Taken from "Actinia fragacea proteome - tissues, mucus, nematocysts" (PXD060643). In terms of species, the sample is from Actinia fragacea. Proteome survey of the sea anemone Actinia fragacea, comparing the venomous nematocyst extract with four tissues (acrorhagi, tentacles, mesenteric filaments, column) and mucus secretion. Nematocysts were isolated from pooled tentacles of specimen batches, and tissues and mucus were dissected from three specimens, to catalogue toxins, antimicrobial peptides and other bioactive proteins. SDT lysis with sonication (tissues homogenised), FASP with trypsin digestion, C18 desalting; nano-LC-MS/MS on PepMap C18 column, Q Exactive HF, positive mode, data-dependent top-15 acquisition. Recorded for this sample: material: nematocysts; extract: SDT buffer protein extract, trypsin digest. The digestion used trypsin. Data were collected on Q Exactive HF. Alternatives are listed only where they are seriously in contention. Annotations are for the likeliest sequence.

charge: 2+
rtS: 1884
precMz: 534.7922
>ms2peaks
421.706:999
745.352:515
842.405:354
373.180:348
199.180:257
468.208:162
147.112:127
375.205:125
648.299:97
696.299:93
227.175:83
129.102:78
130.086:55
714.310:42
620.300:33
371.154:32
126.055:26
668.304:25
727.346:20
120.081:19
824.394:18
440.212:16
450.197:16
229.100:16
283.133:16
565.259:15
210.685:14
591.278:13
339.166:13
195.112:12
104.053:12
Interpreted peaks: 147.112 -> y1 +K, 375.205 -> y3 +PM, 591.278 -> y5 +SE, 648.299 -> y6 +G, 745.352 -> y7 +P, 373.180 -> y7 2+, 842.405 -> y8 +P, 421.706 -> y8 2+, 227.175 -> b2 +LL, 129.102 -> y1-H2O, 130.086 -> y1-NH3, 727.346 -> y7-H2O, 824.394 -> y8-H2O, 199.180 -> a2, 195.112 -> internal-PP, 229.100 -> internal-PM, 339.166 -> internal-PPGS, 371.154 -> internal-PGSE, 468.208 -> internal-PPGSE, 565.259 -> internal-PPGSEP, 104.053 -> M immonium
Proposed peptides: {"LLPPGSEPMK": "very high, 99%"}
PTMs: none
Error: +1.2 ppm
Explained intensity: 92%
Backbone bonds with an ion: 6 of 9
From protein: Nascent polypeptide-associated complex subunit alpha, muscle-specific form-like isoform X1 (LOC116289450, A0A6P8H9N4)
Position in protein: 598-607
Precursor neutral mass: 1067.570 Da
Order not shown by the fragments: S6-E7, P8-M9